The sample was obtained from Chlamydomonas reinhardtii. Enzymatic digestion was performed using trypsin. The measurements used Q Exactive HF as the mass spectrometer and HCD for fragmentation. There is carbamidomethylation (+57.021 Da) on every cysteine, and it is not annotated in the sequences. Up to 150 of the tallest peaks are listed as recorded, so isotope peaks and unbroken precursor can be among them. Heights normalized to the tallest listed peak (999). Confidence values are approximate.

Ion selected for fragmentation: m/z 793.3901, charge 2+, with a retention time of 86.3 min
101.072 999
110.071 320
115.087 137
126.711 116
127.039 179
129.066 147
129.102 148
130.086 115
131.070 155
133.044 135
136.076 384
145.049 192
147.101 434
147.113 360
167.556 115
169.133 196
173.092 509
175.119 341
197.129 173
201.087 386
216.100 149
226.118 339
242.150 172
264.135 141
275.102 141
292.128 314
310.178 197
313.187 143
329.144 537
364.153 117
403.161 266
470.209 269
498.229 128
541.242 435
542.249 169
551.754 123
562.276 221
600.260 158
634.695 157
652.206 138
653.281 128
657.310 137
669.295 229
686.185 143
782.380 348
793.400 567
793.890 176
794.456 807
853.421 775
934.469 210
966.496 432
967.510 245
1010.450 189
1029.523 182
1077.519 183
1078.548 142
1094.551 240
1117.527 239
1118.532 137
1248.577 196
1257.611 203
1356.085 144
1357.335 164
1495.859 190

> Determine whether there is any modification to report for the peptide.
No, none.

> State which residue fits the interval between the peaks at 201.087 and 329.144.
With a residue mass of 128.059, glutamine (Q) matches the gap of 128.057.

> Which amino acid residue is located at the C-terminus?
That is lysine (K).

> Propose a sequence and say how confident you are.
- AEQYQLALQACYK - 99%

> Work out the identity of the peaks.
101.072: Imm-Q | 129.102: y1-H2O | 130.086: y1-NH3 | 133.044: Imm-C(cam) | 136.076: Imm-Y | 147.113: y1 | 173.092: a2 | 201.087: b2 | 310.178: y2 | 313.187: int. QLA | 329.144: b3 | 470.209: y3 | 541.242: y4 | 542.249: y4 iso1 | 669.295: y5 | 782.380: y6 | 853.421: y7 | 966.496: y8 | 1077.519: y9-NH3 | 1094.551: y9 | 1257.611: y10

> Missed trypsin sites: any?
There are none.